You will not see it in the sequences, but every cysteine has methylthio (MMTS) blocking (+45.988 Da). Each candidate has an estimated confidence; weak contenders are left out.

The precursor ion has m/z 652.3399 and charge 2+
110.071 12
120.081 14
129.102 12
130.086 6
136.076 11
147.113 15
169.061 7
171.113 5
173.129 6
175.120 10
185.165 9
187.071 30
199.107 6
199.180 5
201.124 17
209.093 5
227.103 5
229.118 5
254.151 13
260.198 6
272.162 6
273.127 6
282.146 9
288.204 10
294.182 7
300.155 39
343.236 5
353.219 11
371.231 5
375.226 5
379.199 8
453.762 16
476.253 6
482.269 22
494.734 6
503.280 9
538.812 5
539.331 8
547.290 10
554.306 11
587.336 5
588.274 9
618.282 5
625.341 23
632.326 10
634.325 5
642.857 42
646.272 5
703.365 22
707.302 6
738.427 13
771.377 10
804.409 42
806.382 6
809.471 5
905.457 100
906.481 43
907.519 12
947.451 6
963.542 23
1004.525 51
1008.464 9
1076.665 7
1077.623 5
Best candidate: EGIVTTAEQDIK
Conf.: 0.99
Mods: none
Molecular formula: C55H94N14O22
Calculated monoisotopic mass: 1302.6667 Da
Precursor error: -1.1 ppm
Share of listed intensity explained: 47%
Backbone bonds with an ion: 10 of 11
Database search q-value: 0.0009
Measured neutral mass: 1302.665 Da
Residues the ladder does not order: E1-G2
Peak assignments: 129.102 [y1-H2O+]; 130.086 [y1-NH3+]; 147.113 [y1+]; 169.061 [b2-H2O+]; 171.113 [int GI]; 173.129 [int VT-CO]; 187.071 [b2+]; 201.124 [int VT]; 229.118 [int DI]; 260.198 [y2+]; 272.162 [a3+]; 282.146 [b3-H2O+]; 300.155 [b3+]; 371.231 [int GIVT]; 375.226 [y3+]; 503.280 [y4+]; 632.326 [y5+]; 703.365 [y6+]; 804.409 [y7+]; 905.457 [y8+]; 1004.525 [y9+]
Likely co-fragmented peptide: EPLGPALAHELR (2+, m/z 651.87): 175.120 [y1+]; 227.103 [b2+]; 288.204 [y2+]; 554.306 [y4+]; 625.341 [y5+]; 738.427 [y6+]; 963.542 [y9+]

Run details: The specimen is from Rattus norvegicus. Sample details: strain: BXH6 recombinant inbred; material: liver; genotype: wild type. Enzyme used for proteolysis: trypsin. The peptide ions were fragmented by HCD; the mass spectrometer was Orbitrap Exploris 480.